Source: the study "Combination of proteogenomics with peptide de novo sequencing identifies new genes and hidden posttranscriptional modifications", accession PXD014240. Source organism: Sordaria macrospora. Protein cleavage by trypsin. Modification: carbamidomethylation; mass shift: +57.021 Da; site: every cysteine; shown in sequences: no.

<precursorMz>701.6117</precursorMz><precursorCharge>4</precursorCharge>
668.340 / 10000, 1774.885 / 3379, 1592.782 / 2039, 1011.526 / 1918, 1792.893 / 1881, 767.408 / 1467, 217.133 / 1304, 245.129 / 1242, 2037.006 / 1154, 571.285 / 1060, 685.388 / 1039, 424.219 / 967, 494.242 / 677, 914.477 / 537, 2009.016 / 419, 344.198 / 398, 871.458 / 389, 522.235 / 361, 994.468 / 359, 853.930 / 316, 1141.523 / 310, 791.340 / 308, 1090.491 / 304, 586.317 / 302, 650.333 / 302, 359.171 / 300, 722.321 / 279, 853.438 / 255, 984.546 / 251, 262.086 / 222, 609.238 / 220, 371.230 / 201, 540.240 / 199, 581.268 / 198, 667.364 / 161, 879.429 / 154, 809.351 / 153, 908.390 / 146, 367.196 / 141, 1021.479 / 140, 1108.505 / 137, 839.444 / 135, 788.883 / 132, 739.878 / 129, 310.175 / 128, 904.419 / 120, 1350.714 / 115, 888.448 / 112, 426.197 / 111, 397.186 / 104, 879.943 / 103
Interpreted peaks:
- y2, 310.175
- y3, 367.196
- y4, 424.219
- y5, 571.285
- y6, 668.340
- y7, 767.408
- y8, 914.477
- y9, 1011.526
- b3, 371.230
- b6, 586.317
- b7, 685.388
- b8, 871.458
- b9, 984.546
- b14, 1592.782
- b15++, 853.438
- b16, 1792.893
- b18, 2037.006
- b16-H2O, 1774.885
- b16-NH3++, 888.448
- a18, 2009.016
- internal-PF-CO, 217.133
- internal-PF, 245.129
- internal-PFV, 344.198
- internal-PFGG, 359.171
- internal-PFGGY, 522.235
Leading candidate: KLEAGSVWINNHQDLSPFVPFGGYK, probability 0.99
Chemical formula: C131H191N33O36
Precursor mass error: +1.7 ppm
Bond coverage: 15 of 24
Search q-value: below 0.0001
Neutral mass: 2802.418 Da
Residues whose order the peaks leave open: K1-E3, A4-S6, N10-D14, Y24-K25